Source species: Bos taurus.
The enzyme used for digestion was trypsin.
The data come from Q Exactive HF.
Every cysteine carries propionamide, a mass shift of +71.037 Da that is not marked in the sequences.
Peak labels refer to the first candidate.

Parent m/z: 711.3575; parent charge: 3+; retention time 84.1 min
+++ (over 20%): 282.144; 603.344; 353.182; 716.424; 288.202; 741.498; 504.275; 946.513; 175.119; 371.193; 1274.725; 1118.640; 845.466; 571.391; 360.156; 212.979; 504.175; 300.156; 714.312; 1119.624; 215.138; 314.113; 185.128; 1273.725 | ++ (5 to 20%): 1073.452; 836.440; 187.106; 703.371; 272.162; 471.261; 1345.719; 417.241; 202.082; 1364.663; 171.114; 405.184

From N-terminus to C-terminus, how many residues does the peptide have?
The peptide has 19 residues.

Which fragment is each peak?
175.12	y1 +R
288.20	y2 +L
417.24	y3 +E
504.28	y4 +S
603.34	y5 +V
716.42	y6 +I
845.47	y7 +E
946.51	y8 +T
504.18	b5
714.31	b7 +PL
1073.45	b10 +PFD
360.16	int. PFD

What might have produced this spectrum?
GDPSM[Oxidation]PLPFDLTEIVSELR - 0.99

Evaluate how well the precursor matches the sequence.
Expected m/z 711.3575; deviation 0.0 ppm.